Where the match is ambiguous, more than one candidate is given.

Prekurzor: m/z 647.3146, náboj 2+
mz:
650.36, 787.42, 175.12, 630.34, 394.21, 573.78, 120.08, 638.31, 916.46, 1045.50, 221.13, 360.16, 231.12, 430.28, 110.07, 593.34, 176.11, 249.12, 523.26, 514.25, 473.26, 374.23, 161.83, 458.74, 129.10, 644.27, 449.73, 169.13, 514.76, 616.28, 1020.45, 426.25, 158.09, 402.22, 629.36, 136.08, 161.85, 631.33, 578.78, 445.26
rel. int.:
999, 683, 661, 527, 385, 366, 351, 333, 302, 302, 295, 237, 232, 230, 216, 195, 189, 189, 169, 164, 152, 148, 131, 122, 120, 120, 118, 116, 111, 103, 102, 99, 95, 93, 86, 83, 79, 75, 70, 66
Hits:
* FTEEHGYGVVR [99%]
Monoisotopic mass: 1292.6149 Da
Error: -0.2 ppm
Intensity explained: 77%
Cleavages seen: 9 of 10
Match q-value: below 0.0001
Observed mass: 1292.615 Da
Explained peaks: [(110.07, "H immonium"), (120.08, "F immonium"), (136.08, "Y immonium"), (158.09, "y1-NH3"), (175.12, "y1"), (221.13, "a2"), (231.12, "b2-H2O"), (249.12, "b2"), (360.16, "b3-H2O"), (394.21, "y7++"), (430.28, "y4"), (449.73, "y8-H2O++"), (458.74, "y8++"), (514.25, "y9-H2O++"), (523.26, "y9++"), (573.78, "y10++"), (593.34, "y5"), (616.28, "a5"), (638.31, "precursor-H2O++"), (644.27, "b5"), (650.36, "y6"), (787.42, "y7"), (916.46, "y8"), (1020.45, "b9"), (1045.50, "y9")]

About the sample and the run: Derived from Maribacter sp. MAR_2009_72. Experimental condition: strain: MAR_2009_72 (DSM 29384); material: cells; medium: HaHa_100V with 0.3 g/L casamino acids; treatment: galactose; dose: 2 g/L; time: harvest at OD600 0.25. The digest was prepared with trypsin. For these measurements the instrument was Q Exactive HF and fragmentation was done by HCD.